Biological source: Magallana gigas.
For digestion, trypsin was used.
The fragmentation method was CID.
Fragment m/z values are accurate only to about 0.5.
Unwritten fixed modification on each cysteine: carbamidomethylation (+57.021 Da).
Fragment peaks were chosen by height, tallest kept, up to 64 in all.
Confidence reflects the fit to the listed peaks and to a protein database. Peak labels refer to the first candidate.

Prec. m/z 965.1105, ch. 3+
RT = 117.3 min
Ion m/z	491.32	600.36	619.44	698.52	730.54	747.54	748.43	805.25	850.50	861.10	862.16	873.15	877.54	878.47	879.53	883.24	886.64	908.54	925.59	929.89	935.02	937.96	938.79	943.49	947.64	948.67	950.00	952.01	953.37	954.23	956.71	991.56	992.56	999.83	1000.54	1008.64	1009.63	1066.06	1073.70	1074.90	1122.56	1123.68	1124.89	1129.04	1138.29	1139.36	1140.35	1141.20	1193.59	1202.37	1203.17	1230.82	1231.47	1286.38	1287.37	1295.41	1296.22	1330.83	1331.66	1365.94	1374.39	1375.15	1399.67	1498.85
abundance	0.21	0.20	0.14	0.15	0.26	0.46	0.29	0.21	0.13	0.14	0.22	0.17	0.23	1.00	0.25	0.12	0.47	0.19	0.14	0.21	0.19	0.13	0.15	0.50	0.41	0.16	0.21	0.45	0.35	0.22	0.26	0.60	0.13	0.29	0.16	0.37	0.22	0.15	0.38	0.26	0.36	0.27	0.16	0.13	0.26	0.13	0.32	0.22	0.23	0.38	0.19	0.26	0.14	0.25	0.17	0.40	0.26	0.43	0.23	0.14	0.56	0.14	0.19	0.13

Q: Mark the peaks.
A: 491.32 (y5), 619.44 (y6), 747.54 (y7), 878.47 (y8), 991.56 (y9), 1122.56 (y10), 1399.67 (y12), 1498.85 (y13), 950.00 (y17(2+)), 698.52 (b12(2+)), 805.25 (b14(2+)), 886.64 (b15(2+)), 952.01 (b16(2+)), 1008.64 (b17(2+)), 1138.29 (b19(2+)), 1202.37 (b20(2+)), 1230.82 (b21(2+)), 1295.41 (b22(2+)), 1330.83 (b23(2+)), 1374.39 (b24(2+)), 1129.04 (b19-H2O(2+)), 748.43 (y7 isotope), 879.53 (y8 isotope), 992.56 (y9 isotope), 1123.68 (y10 isotope)

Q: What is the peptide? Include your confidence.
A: YEYNGPRDETGIVNYMIMQQGEASK
ID confidence: 99%

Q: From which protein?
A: Protein disulfide-isomerase (CGI_10019057, K1QCC9), residues 243 to 267 (not unique: other genes encoding it, 4).

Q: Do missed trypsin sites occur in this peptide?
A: Count: 1. Location: after R7.